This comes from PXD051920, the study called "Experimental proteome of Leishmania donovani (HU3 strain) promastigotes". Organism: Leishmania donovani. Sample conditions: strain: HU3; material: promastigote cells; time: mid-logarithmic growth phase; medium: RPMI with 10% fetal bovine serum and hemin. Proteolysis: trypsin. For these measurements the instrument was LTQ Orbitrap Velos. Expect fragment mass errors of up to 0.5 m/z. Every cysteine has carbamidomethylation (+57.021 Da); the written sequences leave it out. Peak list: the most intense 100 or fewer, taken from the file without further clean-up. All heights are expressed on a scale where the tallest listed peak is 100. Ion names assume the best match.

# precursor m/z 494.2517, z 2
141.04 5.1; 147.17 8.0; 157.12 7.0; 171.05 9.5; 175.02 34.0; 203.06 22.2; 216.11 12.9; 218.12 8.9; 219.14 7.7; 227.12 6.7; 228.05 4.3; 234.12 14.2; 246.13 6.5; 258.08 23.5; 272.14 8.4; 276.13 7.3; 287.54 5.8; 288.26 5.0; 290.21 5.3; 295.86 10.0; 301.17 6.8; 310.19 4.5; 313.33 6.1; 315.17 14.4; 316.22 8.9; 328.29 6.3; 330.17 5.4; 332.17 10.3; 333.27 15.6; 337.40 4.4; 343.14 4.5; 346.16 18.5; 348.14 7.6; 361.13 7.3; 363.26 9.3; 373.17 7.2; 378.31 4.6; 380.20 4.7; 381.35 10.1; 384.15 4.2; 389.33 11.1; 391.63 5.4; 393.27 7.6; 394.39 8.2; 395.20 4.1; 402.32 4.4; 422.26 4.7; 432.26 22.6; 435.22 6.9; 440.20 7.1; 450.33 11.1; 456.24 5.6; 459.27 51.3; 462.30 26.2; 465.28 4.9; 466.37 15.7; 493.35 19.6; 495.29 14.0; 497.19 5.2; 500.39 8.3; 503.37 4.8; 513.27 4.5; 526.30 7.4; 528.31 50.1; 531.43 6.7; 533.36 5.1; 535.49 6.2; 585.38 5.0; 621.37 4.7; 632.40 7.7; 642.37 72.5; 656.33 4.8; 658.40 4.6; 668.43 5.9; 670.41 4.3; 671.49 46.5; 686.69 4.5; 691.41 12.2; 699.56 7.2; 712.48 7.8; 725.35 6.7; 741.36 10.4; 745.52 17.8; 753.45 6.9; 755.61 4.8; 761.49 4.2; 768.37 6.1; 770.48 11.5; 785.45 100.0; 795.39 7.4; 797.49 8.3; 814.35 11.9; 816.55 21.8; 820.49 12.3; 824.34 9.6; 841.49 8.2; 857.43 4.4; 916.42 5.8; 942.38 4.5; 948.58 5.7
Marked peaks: 147.17 y1; 218.12 y2; 216.11 y4 2+; 528.31 y5; 642.37 y6; 785.45 y7; 916.42 y8; 203.06 b2; 346.16 b3; 671.49 b6; 770.48 b7; 841.49 b8; 768.37 y7-NH3; 824.34 b8-NH3; 175.02 a2
Proposed sequence: AME[+14.0157]NPNVAK 90%
Molecular formula: C41H70N12O14S; Mass error: +3.4 ppm; Intensity explained: 36%; Bonds covered: 8 of 8; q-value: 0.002; Precursor neutral mass: 986.489 Da; Stretches of unproven order: none